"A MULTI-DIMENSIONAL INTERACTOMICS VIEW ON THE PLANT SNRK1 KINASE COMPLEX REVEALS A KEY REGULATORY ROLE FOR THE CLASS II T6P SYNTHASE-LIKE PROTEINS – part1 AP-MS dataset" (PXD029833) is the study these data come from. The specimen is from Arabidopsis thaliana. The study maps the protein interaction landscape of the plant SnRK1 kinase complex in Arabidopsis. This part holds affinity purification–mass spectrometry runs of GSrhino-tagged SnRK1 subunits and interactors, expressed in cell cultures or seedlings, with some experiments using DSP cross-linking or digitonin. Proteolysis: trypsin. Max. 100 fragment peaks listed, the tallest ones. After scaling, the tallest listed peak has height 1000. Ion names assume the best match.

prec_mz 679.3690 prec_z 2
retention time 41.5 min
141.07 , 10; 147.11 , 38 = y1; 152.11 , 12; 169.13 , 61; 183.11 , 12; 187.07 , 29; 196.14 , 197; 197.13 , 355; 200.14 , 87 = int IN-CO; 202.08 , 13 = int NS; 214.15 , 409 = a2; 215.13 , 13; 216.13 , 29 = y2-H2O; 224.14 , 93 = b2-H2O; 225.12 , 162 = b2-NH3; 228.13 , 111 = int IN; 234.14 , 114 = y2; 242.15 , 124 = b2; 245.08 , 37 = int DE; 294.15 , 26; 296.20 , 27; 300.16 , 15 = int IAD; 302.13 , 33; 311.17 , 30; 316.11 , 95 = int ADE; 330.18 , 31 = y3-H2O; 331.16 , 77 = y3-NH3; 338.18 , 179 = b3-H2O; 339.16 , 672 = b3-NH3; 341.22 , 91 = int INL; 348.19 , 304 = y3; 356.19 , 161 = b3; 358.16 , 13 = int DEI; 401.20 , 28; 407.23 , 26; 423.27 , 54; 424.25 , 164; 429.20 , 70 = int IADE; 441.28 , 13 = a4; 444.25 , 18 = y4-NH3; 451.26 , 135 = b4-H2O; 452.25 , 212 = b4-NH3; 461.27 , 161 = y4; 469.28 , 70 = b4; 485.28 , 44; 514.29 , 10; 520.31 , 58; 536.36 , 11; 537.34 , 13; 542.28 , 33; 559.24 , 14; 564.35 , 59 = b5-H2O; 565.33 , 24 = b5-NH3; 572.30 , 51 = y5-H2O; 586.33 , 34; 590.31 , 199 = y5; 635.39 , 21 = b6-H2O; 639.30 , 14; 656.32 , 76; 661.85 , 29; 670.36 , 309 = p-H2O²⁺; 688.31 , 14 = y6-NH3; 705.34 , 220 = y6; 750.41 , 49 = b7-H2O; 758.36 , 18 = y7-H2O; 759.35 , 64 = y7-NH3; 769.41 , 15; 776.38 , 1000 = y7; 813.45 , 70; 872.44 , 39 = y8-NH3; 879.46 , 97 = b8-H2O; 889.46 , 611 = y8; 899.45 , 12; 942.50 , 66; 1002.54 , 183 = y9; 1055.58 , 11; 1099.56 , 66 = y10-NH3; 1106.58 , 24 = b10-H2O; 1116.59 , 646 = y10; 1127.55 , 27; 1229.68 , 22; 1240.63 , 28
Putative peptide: QINLIADEINSK
P(correct): 99%
Calculated mass: 1356.7249 Da | Mass error: -1.1 ppm | Intensity explained: 81% | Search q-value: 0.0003